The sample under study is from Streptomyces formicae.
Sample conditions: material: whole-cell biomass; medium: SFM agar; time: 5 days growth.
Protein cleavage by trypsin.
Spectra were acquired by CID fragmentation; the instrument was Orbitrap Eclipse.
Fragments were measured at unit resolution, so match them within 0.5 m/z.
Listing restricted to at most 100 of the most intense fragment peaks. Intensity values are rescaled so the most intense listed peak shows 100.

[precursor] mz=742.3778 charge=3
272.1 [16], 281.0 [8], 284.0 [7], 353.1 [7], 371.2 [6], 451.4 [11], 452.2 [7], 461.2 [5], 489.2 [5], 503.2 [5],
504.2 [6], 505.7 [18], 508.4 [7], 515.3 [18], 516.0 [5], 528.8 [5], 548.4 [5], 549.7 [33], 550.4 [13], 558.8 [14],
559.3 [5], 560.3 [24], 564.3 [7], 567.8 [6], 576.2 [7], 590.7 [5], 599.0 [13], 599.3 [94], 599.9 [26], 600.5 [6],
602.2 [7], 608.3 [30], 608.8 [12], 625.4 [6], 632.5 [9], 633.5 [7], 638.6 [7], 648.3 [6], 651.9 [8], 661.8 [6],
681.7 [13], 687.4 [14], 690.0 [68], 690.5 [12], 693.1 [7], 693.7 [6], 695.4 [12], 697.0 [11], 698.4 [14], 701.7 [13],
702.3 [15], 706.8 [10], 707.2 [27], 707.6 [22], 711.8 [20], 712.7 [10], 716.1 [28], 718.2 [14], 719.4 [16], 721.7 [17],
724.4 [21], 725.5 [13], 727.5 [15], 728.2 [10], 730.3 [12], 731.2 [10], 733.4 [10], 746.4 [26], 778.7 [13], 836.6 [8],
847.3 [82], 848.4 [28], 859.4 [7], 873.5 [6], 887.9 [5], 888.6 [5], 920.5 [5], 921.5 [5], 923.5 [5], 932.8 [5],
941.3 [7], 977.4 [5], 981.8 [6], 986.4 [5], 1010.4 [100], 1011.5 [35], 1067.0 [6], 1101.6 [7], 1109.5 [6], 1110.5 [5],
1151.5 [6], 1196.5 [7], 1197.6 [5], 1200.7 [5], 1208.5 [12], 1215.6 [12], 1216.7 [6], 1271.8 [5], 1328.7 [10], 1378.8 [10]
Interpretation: [TMTpro]-GVVWPGESVYPDFTDPR
ID confidence: 0.99
Modified residues: a TMTpro tag on the N-terminus | Monoisotopic mass: 2224.1125 Da | Share of listed intensity explained: 39% | Backbone bonds with an ion: 8 of 16 | Protein match: Alpha-glucosidase (KY5_1123, A0A291Q332) | Protein positions: 403-419 | Measured neutral mass: 2224.112 Da | Order not shown by the fragments: G1-V2, P5-E7, P11-D15, P16-R17
Matched peaks:
- 272.1: y2
- 847.3: y7
- 1010.4: y8
- 505.7: y8(2+)
- 1109.5: y9
- 1196.5: y10
- 599.0: y10(2+)
- 461.2: b2
- 560.3: b3
- 746.4: b4
- 558.8: b8(2+)
- 1215.6: b9
- 608.3: b9(2+)
- 1378.8: b10
- 690.0: b10(2+)
- 549.7: b8-H2O(2+)
- 848.4: y7 M+1
- 1011.5: y8 M+1
- 1110.5: y9 M+1
- 1216.7: b9 M+1